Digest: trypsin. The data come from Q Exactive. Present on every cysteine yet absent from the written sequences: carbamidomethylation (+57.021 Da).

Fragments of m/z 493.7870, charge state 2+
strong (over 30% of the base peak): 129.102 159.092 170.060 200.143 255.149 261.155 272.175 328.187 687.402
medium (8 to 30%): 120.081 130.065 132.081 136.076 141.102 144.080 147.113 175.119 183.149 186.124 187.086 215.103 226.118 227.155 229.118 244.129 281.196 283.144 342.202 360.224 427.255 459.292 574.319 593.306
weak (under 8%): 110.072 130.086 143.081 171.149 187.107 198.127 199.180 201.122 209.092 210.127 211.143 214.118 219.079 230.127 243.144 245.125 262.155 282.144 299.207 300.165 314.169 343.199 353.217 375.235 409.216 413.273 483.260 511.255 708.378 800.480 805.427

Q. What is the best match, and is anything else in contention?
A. WILDVVNK [0.99]

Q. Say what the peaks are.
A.
147.113  y(1)
261.155  y(2)
360.224  y(3)
459.292  y(4)
574.319  y(5)
687.402  y(6)
800.480  y(7)
129.102  y(1)-H2O
130.086  y(1)-NH3
243.144  y(2)-H2O
244.129  y(2)-NH3
343.199  y(3)-NH3
272.175  a(2)
314.169  DVV internal
328.187  LDV internal
342.202  ILD internal
427.255  LDVV internal
159.092  Imm-W